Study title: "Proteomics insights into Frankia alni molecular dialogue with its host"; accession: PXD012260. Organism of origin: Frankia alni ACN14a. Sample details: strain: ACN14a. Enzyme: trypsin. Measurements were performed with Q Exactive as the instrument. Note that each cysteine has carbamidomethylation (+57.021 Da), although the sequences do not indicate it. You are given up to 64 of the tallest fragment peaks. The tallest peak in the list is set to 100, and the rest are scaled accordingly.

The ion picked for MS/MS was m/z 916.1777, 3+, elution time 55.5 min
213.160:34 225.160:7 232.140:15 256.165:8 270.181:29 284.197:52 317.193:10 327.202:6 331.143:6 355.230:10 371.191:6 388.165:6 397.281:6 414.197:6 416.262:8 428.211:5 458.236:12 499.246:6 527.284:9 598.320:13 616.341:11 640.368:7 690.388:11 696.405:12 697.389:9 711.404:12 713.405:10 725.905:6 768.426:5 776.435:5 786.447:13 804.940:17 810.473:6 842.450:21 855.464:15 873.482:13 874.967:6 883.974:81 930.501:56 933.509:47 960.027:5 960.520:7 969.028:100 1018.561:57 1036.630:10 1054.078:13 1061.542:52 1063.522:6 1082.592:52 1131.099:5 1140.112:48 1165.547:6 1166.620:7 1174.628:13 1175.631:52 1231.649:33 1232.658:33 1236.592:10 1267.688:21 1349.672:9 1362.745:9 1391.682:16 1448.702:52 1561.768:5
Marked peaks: b2 at 213.160, y2 at 232.140, int. ALA at 256.165, int. VAV at 270.181, b3 at 284.197, int. VAVG at 327.202, int. ALAD at 371.191, b4 at 397.281, y4 at 458.236, b7 at 640.368, y12(2+) at 690.388, b8 at 711.404, y6 at 713.405, y13(2+) at 725.905, y14(2+) at 776.435, y15(2+) at 804.940, b9 at 810.473, y7 at 842.450, y16(2+) at 855.464, y17-H2O(2+) at 874.967, y17(2+) at 883.974, y18(2+) at 933.509, y19-H2O(2+) at 960.027, y19-NH3(2+) at 960.520, y19(2+) at 969.028, y20(2+) at 1018.561, y21(2+) at 1054.078, y22(2+) at 1082.592, y23-H2O(2+) at 1131.099, y23(2+) at 1140.112, y10-NH3 at 1166.620, y24(2+) at 1175.631, y26(2+) at 1267.688, y12-NH3 at 1362.745
Candidates, best first: {"LVALADGAVAVGTGTAPVLLDEVRPEGR": "confident"}
Mods: none
Theoretical neutral mass: 2745.5025 Da
Backbone bonds with an ion: 19 of 27
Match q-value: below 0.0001
Protein: Methionyl-tRNA formyltransferase (fmt, Q0RF89)
Neutral mass: 2745.511 Da